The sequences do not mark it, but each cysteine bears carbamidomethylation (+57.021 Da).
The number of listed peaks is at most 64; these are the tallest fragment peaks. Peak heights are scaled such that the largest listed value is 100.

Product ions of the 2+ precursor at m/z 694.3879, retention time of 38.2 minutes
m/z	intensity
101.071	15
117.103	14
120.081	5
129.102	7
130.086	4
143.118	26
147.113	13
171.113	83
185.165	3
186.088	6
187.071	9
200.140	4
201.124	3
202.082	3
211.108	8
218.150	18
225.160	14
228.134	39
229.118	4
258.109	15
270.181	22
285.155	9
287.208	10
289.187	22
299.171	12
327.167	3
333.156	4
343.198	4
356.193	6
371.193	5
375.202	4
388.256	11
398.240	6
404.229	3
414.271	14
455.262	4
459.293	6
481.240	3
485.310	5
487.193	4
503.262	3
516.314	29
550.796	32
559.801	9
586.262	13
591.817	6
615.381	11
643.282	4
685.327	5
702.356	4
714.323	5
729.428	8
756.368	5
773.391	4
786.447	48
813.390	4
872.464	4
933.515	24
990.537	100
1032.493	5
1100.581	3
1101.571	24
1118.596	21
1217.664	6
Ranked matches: {"VAVQGFGNVGAVAAK": 0.99}
Calculated monoisotopic mass: 1386.7619 Da; Precursor mass error: -0.5 ppm; Matched intensity: 75%; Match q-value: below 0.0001; Source protein: Glutamate dehydrogenase (gdhA1, Q0KEF0); Location: 234-248; Organism: Cupriavidus necator; Measured neutral mass: 1386.761 Da
Explained peaks: 101.071 [imm. Q] | 120.081 [imm. F] | 129.102 [y1-H2O+] | 130.086 [y1-NH3+] | 143.118 [a2+] | 147.113 [y1+] | 171.113 [b2+] | 186.088 [internal-QG] | 200.140 [y2-H2O+] | 201.124 [y2-NH3+] | 218.150 [y2+] | 228.134 [internal-VQ] | 270.181 [b3+] | 285.155 [internal-VQG] | 289.187 [y3+] | 299.171 [internal-AVQ] | 333.156 [internal-QGF] | 356.193 [internal-AVQG] | 388.256 [y4+] | 398.240 [b4+] | 455.262 [b5+] | 459.293 [y5+] | 516.314 [y6+] | 559.801 [y12++] | 615.381 [y7+] | 729.428 [y8+] | 756.368 [b8-NH3+] | 773.391 [b8+] | 786.447 [y9+] | 872.464 [b9+] | 933.515 [y10+] | 990.537 [y11+] | 1101.571 [y12-NH3+] | 1118.596 [y12+] | 1217.664 [y13+]

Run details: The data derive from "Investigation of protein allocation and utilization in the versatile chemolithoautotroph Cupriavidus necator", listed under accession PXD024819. The material is from Cupriavidus necator H16. Recorded for this sample: strain: H16 (DSM 428); genome: GCA_000009285.2; material: whole cells; setting: chemostat steady state; medium: minimal medium, ammonium limitation (fructose carbon source); dilution rate: 0.25 per hour. The protease used was trypsin. Fragment spectra were generated by HCD and measured on Q Exactive HF.